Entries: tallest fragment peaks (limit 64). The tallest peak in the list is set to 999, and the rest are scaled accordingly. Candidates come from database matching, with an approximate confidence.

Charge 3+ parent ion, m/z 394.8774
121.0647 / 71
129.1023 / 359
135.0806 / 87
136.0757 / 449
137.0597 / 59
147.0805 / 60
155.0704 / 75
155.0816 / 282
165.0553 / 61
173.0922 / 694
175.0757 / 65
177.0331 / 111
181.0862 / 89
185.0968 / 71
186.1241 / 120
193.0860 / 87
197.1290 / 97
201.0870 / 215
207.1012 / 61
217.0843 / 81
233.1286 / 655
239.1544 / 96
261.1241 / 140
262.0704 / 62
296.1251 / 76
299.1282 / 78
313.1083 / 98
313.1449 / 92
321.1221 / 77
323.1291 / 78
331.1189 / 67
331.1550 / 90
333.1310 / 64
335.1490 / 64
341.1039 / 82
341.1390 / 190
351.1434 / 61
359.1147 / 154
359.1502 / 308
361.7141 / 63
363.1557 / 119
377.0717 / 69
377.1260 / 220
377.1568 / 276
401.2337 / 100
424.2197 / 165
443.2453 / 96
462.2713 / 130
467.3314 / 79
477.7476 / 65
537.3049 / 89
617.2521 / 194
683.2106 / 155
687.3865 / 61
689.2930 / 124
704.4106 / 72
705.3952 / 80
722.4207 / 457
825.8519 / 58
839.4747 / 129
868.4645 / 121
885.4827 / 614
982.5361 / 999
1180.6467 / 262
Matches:
1) AEPYGKIKNY	very strong, 99%
Mods: none | Formula: C55H83N13O16 | Monoisotopic mass: 1181.6081 Da | Precursor mass error: +1.9 ppm | Taxon: Homo sapiens | Observed mass: 1181.610 Da
Peak annotations: 982.5361 is y8, 173.0922 is a2, 885.4827 is y7, 722.4207 is y6, 136.0757 is immonium Y, 201.0870 is b2, 424.2197 is y3, 462.2713 is int(YGKI), 868.4645 is y7-NH3, 443.2453 is y7++, 537.3049 is y4, 705.3952 is y6-NH3, 296.1251 is y2, 361.7141 is y6++

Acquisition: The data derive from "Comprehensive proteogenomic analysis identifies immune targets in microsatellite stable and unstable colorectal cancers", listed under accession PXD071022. The sample was sourced from Homo sapiens. Sample details: material: primary tumor tissue (sigmoid colon); clinical group: colon adenocarcinoma; extract: HLA class I peptides (W6/32 immunoprecipitation). Protease digestion: not performed. The instrument in this experiment was Orbitrap Ascend.